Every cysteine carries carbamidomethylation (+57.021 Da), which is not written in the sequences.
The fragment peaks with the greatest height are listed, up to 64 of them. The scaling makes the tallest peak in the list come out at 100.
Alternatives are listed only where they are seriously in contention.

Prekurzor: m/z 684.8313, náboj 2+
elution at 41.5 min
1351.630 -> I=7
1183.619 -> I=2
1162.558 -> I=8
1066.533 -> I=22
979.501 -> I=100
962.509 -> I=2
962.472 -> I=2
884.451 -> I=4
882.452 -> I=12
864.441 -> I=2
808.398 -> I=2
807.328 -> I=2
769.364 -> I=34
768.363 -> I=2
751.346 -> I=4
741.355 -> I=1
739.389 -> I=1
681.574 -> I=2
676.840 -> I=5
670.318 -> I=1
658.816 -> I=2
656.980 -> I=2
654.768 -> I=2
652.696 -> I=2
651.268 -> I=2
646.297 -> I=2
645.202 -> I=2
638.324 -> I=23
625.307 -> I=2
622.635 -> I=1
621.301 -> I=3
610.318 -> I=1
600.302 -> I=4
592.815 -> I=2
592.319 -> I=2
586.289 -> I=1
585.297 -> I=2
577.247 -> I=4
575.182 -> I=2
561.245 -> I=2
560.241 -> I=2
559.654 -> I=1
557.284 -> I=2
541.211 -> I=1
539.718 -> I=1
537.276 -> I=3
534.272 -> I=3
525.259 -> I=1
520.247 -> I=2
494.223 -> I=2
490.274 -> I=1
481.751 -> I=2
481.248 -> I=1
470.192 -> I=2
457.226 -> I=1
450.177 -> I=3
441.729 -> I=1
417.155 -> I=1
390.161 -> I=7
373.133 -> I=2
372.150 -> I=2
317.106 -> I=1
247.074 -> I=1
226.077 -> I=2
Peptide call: TSNSPLMTNTFR - 99%
Chemical formula: C57H93N17O20S | Calculated mass: 1367.6503 Da | Error: -1.7 ppm | Intensity explained: 72% | Backbone bonds with an ion: 6 of 11
Assignments: 372.15 is b4-H2O; 373.13 is b4-NH3; 390.16 is b4; 441.73 is y7^2; 470.19 is b5-NH3; 481.25 is y8-H2O^2; 520.25 is y4-NH3; 525.26 is y9-NH3^2; 537.28 is y4; 600.30 is b6; 621.30 is y5-NH3; 625.31 is y11-H2O^2; 638.32 is y5; 769.36 is y6; 864.44 is y7-H2O; 882.45 is y7; 962.47 is y8-NH3; 979.50 is y8; 1066.53 is y9; 1162.56 is y10-H2O

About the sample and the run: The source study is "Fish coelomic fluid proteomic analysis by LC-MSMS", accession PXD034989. Digestion was done with trypsin. Spectra were acquired on timsTOF Pro.